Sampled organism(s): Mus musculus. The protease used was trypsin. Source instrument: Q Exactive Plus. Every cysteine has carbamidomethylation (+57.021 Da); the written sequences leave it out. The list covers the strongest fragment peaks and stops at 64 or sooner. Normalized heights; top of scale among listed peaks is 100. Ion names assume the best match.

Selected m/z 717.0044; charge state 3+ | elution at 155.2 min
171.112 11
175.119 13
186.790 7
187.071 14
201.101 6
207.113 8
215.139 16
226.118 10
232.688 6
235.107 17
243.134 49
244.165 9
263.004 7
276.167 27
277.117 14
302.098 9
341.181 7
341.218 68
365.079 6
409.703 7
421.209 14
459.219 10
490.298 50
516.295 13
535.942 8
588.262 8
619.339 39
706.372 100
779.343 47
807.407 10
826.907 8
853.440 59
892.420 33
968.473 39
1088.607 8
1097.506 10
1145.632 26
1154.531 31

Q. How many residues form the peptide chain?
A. Residues: 18.

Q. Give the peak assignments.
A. 175.119 -> y1+ +R | 276.167 -> y2+ +T | 490.298 -> y4+ +TL | 619.339 -> y5+ +E | 706.372 -> y6+ +S | 853.440 -> y7+ +F | 968.473 -> y8+ +D | 1097.506 -> y9+ +E | 1154.531 -> y10+ +G | 243.134 -> b2+ +IE | 215.139 -> a2+ | 187.071 -> EG internal | 207.113 -> SF-CO internal | 235.107 -> SF internal | 277.117 -> FE internal | 302.098 -> GED internal

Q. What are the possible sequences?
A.
1) IEIESFFEGEDFSETLTR: 0.99

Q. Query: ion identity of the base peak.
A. The signal at m/z 706.372 is annotated y6+: the last 6 residues (SETLTR), charge 1+.

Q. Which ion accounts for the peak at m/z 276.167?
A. Ion y2+ is the peak at m/z 276.167: the last 2 residues (TR), charge 1+.